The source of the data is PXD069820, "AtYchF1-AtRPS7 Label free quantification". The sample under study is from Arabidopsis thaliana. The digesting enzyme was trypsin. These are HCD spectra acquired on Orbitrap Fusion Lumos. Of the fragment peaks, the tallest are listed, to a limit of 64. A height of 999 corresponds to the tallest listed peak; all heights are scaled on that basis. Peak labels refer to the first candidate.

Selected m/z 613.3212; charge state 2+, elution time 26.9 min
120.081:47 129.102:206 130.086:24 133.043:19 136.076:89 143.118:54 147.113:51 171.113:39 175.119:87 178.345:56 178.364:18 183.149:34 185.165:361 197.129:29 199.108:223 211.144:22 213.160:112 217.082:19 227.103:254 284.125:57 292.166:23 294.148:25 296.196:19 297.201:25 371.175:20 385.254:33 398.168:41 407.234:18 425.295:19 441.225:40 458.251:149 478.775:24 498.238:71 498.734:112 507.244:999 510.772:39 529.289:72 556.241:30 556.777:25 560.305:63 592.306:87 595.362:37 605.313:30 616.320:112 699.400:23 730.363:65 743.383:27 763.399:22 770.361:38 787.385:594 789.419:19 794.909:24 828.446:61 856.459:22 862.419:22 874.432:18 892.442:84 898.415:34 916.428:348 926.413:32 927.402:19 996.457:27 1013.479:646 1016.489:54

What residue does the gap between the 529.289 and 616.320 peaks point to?
Delta = 87.031; match: serine (S) (residue mass 87.032).

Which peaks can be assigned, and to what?
175.119: y1, 458.251: y3, 529.289: y4, 616.320: y5, 730.363: y6, 787.385: y7, 916.428: y8, 1013.479: y9, 507.244: y9^2, 556.777: y10^2, 213.160: b2, 441.225: y3-NH3, 770.361: y7-NH3, 898.415: y8-H2O, 996.457: y9-NH3, 498.238: y9-H2O^2, 498.734: y9-NH3^2, 592.306: b6-H2O, 185.165: a2, 197.129: internal VP, 199.108: internal PE-CO, 227.103: internal PE, 284.125: internal PEG, 398.168: internal PEGN

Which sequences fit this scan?
IVPEGNSAPWR
Probability correct: 0.99

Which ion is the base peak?
The peak at m/z 507.244 is assigned to y9^2, which represents the last 9 residues (PEGNSAPWR), charge 2+.